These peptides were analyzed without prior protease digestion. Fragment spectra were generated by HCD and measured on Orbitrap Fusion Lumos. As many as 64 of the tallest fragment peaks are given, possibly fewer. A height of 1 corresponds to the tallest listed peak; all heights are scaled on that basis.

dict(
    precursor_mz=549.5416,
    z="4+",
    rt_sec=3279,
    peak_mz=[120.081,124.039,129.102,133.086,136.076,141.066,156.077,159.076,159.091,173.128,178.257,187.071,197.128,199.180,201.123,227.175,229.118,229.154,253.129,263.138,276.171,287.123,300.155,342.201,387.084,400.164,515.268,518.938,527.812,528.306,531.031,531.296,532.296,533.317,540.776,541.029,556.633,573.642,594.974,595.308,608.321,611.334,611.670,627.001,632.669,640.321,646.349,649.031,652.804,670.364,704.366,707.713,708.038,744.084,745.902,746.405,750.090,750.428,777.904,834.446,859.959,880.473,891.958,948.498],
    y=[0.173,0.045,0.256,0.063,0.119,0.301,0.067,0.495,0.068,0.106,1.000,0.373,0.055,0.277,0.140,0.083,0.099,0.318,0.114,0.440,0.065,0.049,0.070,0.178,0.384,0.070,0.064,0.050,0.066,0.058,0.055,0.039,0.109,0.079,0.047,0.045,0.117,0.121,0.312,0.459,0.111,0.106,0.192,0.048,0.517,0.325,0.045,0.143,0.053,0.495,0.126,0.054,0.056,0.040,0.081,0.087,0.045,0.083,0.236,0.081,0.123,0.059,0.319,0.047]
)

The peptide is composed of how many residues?
Peptide length = 18 residues.

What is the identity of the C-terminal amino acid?
Histidine, i.e. H.

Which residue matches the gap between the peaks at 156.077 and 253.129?
Taking the difference yields 97.052, in agreement with proline (P), residue mass 97.053.

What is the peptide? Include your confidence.
GEIIDIFKPVRKHFDM(+15.99)PH
Posterior probability: 99%
Other candidates: none close

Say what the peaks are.
156.077 y1, 253.129 y2, 400.164 y3, 640.321 y10(2+), 704.366 y11(2+), 777.904 y12(2+), 518.938 y12(3+), 834.446 y13(2+), 556.633 y13(3+), 891.958 y14(2+), 594.974 y14(3+), 948.498 y15(2+), 632.669 y15(3+), 670.364 y16(3+), 187.071 b2, 300.155 b3, 608.321 y10-CH4SO(2+), 745.902 y12-CH4SO(2+), 859.959 y14-CH4SO(2+), 159.076 a2, 342.201 int. IID, 120.081 immonium F, 595.308 y14(3+) iso1, 746.405 y12-CH4SO(2+) iso1

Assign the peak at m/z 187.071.
The ion b2 gives the peak at m/z 187.071; it corresponds to the first 2 residues (GE), charge 1+.

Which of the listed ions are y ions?
y1, y2, y3, y10, y11, y12, y13, y14, y15 and y16.